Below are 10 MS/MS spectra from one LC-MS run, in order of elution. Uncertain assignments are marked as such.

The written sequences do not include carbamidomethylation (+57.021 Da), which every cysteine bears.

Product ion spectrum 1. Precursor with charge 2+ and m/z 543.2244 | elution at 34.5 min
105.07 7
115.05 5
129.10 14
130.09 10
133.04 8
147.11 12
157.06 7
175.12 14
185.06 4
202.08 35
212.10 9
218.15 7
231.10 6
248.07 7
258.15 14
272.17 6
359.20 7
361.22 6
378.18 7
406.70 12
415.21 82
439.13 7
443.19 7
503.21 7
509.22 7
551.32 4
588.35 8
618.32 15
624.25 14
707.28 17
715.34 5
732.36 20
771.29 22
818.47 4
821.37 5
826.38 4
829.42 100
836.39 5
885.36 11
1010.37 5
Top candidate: SNIM(+15.99)DMCAK
Confidence in the match: 0.99
Intensity explained: 29%; Residues whose order the peaks leave open: S1-N2
Matched peaks:
105.07 7 ?
115.05 5 ?
129.10 14 y1-H2O
130.09 10 y1-NH3
133.04 8 immonium C(cam)
147.11 12 y1
157.06 7 ?
175.12 14 ?
185.06 4 b2-NH3
202.08 35 b2
212.10 9 ?
218.15 7 y2
231.10 6 ?
248.07 7 ?
258.15 14 ?
272.17 6 ?
359.20 7 ?
361.22 6 ?
378.18 7 y3
406.70 12 ?
415.21 82 ?
439.13 7 ?
443.19 7 ?
503.21 7 ?
509.22 7 y4
551.32 4 ?
588.35 8 ?
618.32 15 ?
624.25 14 y5
707.28 17 y6-CH4SO
715.34 5 ?
732.36 20 ?
771.29 22 y6
818.47 4 ?
821.37 5 ?
826.38 4 ?
829.42 100 ?
836.39 5 ?
885.36 11 ?
1010.37 5 ?

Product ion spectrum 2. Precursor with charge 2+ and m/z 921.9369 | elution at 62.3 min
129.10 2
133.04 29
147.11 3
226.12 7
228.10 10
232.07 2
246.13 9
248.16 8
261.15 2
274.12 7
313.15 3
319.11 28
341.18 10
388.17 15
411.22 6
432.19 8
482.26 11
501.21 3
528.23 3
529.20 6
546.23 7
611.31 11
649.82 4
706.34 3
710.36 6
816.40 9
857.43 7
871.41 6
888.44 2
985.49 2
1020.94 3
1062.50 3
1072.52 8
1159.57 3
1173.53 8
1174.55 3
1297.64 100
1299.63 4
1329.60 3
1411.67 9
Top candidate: SACLNPQSQFVEAYTK
Confidence in the match: 0.99
Intensity explained: 80%; Residues whose order the peaks leave open: S1-C3, P6-Q7
Matched peaks:
129.10 2 y1-H2O
133.04 29 immonium C(cam)
147.11 3 y1
226.12 7 internal PQ
228.10 10 ?
232.07 2 internal AC
246.13 9 internal CL-CO
248.16 8 y2
261.15 2 ?
274.12 7 internal CL
313.15 3 internal PQS
319.11 28 b3
341.18 10 ?
388.17 15 internal CLN
411.22 6 y3
432.19 8 b4
482.26 11 y4
501.21 3 ?
528.23 3 b5-H2O
529.20 6 b5-NH3
546.23 7 b5
611.31 11 y5
649.82 4 ?
706.34 3 y12++
710.36 6 y6
816.40 9 ?
857.43 7 y7
871.41 6 ?
888.44 2 ?
985.49 2 y8
1020.94 3 ?
1062.50 3 ?
1072.52 8 y9
1159.57 3 ?
1173.53 8 ?
1174.55 3 ?
1297.64 100 y11
1299.63 4 ?
1329.60 3 ?
1411.67 9 y12

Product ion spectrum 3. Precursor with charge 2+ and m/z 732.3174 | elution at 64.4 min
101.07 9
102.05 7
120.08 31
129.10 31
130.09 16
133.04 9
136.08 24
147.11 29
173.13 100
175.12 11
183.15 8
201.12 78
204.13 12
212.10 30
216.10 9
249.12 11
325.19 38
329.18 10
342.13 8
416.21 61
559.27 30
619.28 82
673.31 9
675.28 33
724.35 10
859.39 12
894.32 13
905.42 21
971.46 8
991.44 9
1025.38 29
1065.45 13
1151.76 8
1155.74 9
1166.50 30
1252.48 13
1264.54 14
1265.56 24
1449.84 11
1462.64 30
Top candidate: LPNLMCDPDEMK via the M+1 peak
Confidence in the match: 0.90
Intensity explained: 34%; Residues whose order the peaks leave open: C6-D7, P8-M11
Matched peaks:
101.07 9 ?
102.05 7 immonium E
120.08 31 ?
129.10 31 y1-H2O
130.09 16 y1-NH3
133.04 9 immonium C(cam)
136.08 24 ?
147.11 29 y1
173.13 100 ?
175.12 11 ?
183.15 8 a2
201.12 78 ?
204.13 12 ?
212.10 30 ?
216.10 9 ?
249.12 11 ?
325.19 38 b3
329.18 10 ?
342.13 8 internal PDE
416.21 61 ?
559.27 30 ?
619.28 82 y5
673.31 9 ?
675.28 33 y11++
724.35 10 ?
859.39 12 ?
894.32 13 y7
905.42 21 ?
971.46 8 ?
991.44 9 ?
1025.38 29 y8
1065.45 13 ?
1151.76 8 ?
1155.74 9 ?
1166.50 30 ?
1252.48 13 y10
1264.54 14 ?
1265.56 24 ?
1449.84 11 ?
1462.64 30 ?

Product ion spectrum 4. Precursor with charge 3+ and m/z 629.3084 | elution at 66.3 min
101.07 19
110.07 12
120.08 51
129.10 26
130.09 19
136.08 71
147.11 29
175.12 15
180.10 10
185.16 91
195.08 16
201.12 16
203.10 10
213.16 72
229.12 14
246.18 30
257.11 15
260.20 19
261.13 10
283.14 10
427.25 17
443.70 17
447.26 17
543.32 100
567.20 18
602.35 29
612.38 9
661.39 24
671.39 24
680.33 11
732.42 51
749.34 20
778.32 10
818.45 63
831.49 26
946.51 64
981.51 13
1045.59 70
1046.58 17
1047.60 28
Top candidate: IM(+15.99)VDAEQTYFQPAISR via the M+1 peak
Confidence in the match: 0.85
Alternative assignments: IM(+15.99)VDAEQ(+0.98)TYFQPAISR (0.05)
A deamidated peptide is hard to tell from a heavier isotope of the unmodified one.
Intensity explained: 31%; Residues whose order the peaks leave open: I1-M2, V3-T8, P12-S15
Matched peaks (first sequence):
101.07 19 immonium Q
110.07 12 ?
120.08 51 immonium F
129.10 26 ?
130.09 19 ?
136.08 71 immonium Y
147.11 29 ?
175.12 15 y1
180.10 10 ?
185.16 91 ?
195.08 16 ?
201.12 16 ?
203.10 10 ?
213.16 72 ?
229.12 14 ?
246.18 30 ?
257.11 15 ?
260.20 19 ?
261.13 10 b2
283.14 10 ?
427.25 17 ?
443.70 17 ?
447.26 17 ?
543.32 100 y5
567.20 18 ?
602.35 29 ?
612.38 9 ?
661.39 24 ?
671.39 24 y6
680.33 11 ?
732.42 51 ?
749.34 20 ?
778.32 10 ?
818.45 63 y7
831.49 26 ?
946.51 64 ?
981.51 13 y8
1045.59 70 ?
1046.58 17 ?
1047.60 28 ?

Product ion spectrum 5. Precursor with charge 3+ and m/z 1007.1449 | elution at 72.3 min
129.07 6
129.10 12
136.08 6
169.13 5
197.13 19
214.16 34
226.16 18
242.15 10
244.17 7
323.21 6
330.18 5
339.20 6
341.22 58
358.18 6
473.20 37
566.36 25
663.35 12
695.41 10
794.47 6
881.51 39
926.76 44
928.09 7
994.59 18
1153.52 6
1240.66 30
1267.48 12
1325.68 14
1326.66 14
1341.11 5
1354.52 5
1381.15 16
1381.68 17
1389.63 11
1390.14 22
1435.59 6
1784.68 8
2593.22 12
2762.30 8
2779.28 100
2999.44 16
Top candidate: QLPPYN(+0.98)GWGSYEDSVGNCISVEPKPPK
Confidence in the match: 0.85
Alternative assignments: anything else (0.15)
Intensity explained: 59%; Residues whose order the peaks leave open: Q1-L2, P4-N6, G7-V15, G16-C18, P23-K24, P26-K27
Matched peaks:
129.07 6 ?
129.10 12 y1-H2O
136.08 6 immonium Y
169.13 5 ?
197.13 19 ?
214.16 34 a2
226.16 18 y2-H2O
242.15 10 b2
244.17 7 y2
323.21 6 y3-H2O
330.18 5 ?
339.20 6 b3
341.22 58 y3
358.18 6 internal PPY
473.20 37 internal PPYN(+0.98)
566.36 25 y5
663.35 12 y12++
695.41 10 y6
794.47 6 y7
881.51 39 y8
926.76 44 y25+++
928.09 7 ?
994.59 18 y9
1153.52 6 y21++
1240.66 30 ?
1267.48 12 ?
1325.68 14 y12
1326.66 14 ?
1341.11 5 y24++
1354.52 5 ?
1381.15 16 ?
1381.68 17 ?
1389.63 11 y25++
1390.14 22 y25++ isotope
1435.59 6 ?
1784.68 8 ?
2593.22 12 ?
2762.30 8 ?
2779.28 100 ?
2999.44 16 ?

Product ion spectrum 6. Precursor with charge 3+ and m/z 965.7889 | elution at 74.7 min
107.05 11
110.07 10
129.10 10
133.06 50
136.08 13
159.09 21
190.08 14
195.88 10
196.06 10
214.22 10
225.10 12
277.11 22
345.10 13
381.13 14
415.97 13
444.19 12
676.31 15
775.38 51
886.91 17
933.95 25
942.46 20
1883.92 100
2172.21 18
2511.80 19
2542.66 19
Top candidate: HSQSVHVPQCPANTNLLWEGYSLSGN
Confidence in the match: 0.90
Intensity explained: 64%; Residues whose order the peaks leave open: H1-S2, Q3-V7, P8-L17, W18-L23
Matched peaks:
107.05 11 ?
110.07 10 immonium H
129.10 10 ?
133.06 50 y1
136.08 13 immonium Y
159.09 21 immonium W
190.08 14 y2
195.88 10 ?
196.06 10 ?
214.22 10 ?
225.10 12 b2
277.11 22 y3
345.10 13 ?
381.13 14 ?
415.97 13 ?
444.19 12 ?
676.31 15 ?
775.38 51 b7
886.91 17 ?
933.95 25 b17-NH3++
942.46 20 b17++
1883.92 100 b17
2172.21 18 ?
2511.80 19 ?
2542.66 19 ?

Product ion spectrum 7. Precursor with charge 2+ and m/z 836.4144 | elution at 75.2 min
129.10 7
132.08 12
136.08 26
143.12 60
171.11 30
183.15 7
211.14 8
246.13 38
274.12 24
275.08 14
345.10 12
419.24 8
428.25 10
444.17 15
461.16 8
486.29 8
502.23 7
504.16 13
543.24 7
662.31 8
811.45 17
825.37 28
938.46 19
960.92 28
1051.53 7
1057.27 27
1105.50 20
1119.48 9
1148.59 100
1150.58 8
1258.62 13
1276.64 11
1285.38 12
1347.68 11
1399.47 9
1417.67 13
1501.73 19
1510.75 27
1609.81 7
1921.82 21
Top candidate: GLPTFTDEPPMPELK
Confidence in the match: 0.45
Alternative assignments: anything else (0.55)
Matched peaks:
129.10 7 y1-H2O
132.08 12 ?
136.08 26 ?
143.12 60 a2
171.11 30 b2
183.15 7 ?
211.14 8 ?
246.13 38 ?
274.12 24 ?
275.08 14 ?
345.10 12 ?
419.24 8 ?
428.25 10 ?
444.17 15 ?
461.16 8 ?
486.29 8 y4
502.23 7 ?
504.16 13 ?
543.24 7 ?
662.31 8 ?
811.45 17 y7
825.37 28 ?
938.46 19 ?
960.92 28 ?
1051.53 7 ?
1057.27 27 ?
1105.50 20 ?
1119.48 9 ?
1148.59 100 ?
1150.58 8 ?
1258.62 13 ?
1276.64 11 ?
1285.38 12 ?
1347.68 11 ?
1399.47 9 ?
1417.67 13 ?
1501.73 19 y13
1510.75 27 ?
1609.81 7 ?
1921.82 21 ?

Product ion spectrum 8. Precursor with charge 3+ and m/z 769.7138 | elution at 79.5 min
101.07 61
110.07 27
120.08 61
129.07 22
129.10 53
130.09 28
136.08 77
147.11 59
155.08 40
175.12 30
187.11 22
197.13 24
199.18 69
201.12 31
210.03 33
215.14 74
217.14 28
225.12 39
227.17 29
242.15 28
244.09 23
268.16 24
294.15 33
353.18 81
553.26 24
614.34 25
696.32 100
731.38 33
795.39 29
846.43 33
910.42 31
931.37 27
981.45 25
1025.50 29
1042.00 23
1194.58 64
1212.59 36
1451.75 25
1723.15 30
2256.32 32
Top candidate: ELQAEYHLLDIADVTDSVM(+15.99)K via the M+1 peak
Confidence in the match: 0.90
Intensity explained: 67%; Residues whose order the peaks leave open: E1-D10, T15-V18
Matched peaks:
101.07 61 immonium Q
110.07 27 immonium H
120.08 61 ?
129.07 22 ?
129.10 53 y1-H2O
130.09 28 y1-NH3
136.08 77 immonium Y
147.11 59 y1
155.08 40 ?
175.12 30 ?
187.11 22 internal SV
197.13 24 ?
199.18 69 internal LL-CO
201.12 31 internal VT
210.03 33 ?
215.14 74 a2
217.14 28 ?
225.12 39 b2-H2O
227.17 29 internal LL
242.15 28 internal LQ
244.09 23 ?
268.16 24 ?
294.15 33 y2
353.18 81 b3-H2O
553.26 24 b5-H2O
614.34 25 ?
696.32 100 y6
731.38 33 ?
795.39 29 y7
846.43 33 y8-CH4SO
910.42 31 y8
931.37 27 ?
981.45 25 y9
1025.50 29 ?
1042.00 23 ?
1194.58 64 b10-H2O
1212.59 36 b10
1451.75 25 ?
1723.15 30 ?
2256.32 32 ?

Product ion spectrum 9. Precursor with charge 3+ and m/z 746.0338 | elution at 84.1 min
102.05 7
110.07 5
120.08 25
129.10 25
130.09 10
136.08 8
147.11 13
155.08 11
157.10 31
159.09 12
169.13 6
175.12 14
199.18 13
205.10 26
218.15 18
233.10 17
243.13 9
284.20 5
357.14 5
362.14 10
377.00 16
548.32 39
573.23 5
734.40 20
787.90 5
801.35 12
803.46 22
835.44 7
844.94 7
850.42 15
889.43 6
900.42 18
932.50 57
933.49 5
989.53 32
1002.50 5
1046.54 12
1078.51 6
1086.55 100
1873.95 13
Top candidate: TMEWIEQQHLN(+0.98)SFLM(+15.99)IAK
Confidence in the match: 0.35
Alternative assignments: TMEWIEQQHLNSFLM(+15.99)IAK via the M+1 peak (0.15); TMEWIEQQ(+0.98)HLNSFLM(+15.99)IAK (0.05); anything else (0.45)
Matched peaks (first sequence):
102.05 7 immonium E
110.07 5 immonium H
120.08 25 immonium F
129.10 25 y1-H2O
130.09 10 y1-NH3
136.08 8 ?
147.11 13 y1
155.08 11 ?
157.10 31 ?
159.09 12 immonium W
169.13 6 ?
175.12 14 ?
199.18 13 ?
205.10 26 a2
218.15 18 y2
233.10 17 b2
243.13 9 ?
284.20 5 ?
357.14 5 ?
362.14 10 b3
377.00 16 ?
548.32 39 ?
573.23 5 ?
734.40 20 ?
787.90 5 ?
801.35 12 ?
803.46 22 ?
835.44 7 ?
844.94 7 y14++
850.42 15 ?
889.43 6 ?
900.42 18 ?
932.50 57 ?
933.49 5 ?
989.53 32 ?
1002.50 5 y16++
1046.54 12 ?
1078.51 6 ?
1086.55 100 ?
1873.95 13 ?

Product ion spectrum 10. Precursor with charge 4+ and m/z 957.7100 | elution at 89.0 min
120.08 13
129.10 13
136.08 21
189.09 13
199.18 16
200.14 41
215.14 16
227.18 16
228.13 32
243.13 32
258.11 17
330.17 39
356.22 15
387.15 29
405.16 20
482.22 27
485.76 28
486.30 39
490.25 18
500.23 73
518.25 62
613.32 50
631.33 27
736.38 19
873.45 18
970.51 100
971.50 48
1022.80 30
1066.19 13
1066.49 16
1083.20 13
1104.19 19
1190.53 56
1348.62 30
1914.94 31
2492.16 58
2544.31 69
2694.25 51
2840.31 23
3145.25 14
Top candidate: STSELIIELM(+15.99)N(+0.98)SINESLHECPDSQLPNICPNKK
Confidence in the match: 0.50
Alternative assignments: STSELIIELM(+15.99)NSINESLHECPDSQLPNICPNKK via the M+1 peak (0.25); STSELIIELM(+15.99)NSIN(+0.98)ESLHECPDSQLPNICPNKK (0.10); anything else (0.15)
Matched peaks (first sequence):
120.08 13 ?
129.10 13 y1-H2O
136.08 21 ?
189.09 13 b2
199.18 16 internal LI-CO
200.14 41 internal IN-CO
215.14 16 internal EL-CO
227.18 16 internal LI
228.13 32 internal IN
243.13 32 internal EL
258.11 17 b3-H2O
330.17 39 internal SEL
356.22 15 internal ELI
387.15 29 b4-H2O
405.16 20 b4
482.22 27 ?
485.76 28 y8++
486.30 39 y4
490.25 18 a5
500.23 73 b5-H2O
518.25 62 b5
613.32 50 b6-H2O
631.33 27 b6
736.38 19 ?
873.45 18 b8
970.51 100 y8
971.50 48 ?
1022.80 30 ?
1066.19 13 ?
1066.49 16 y27+++
1083.20 13 ?
1104.19 19 y28+++
1190.53 56 y20++
1348.62 30 ?
1914.94 31 ?
2492.16 58 ?
2544.31 69 ?
2694.25 51 ?
2840.31 23 b25-H2O
3145.25 14 ?

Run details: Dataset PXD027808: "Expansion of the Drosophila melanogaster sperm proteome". Source organism: Drosophila melanogaster. Recorded for this sample: strain: w1118; material: sperm from seminal vesicles; time: 7 days old; medium: cornmeal medium. Proteolytic enzyme: trypsin. Recorded on Q Exactive.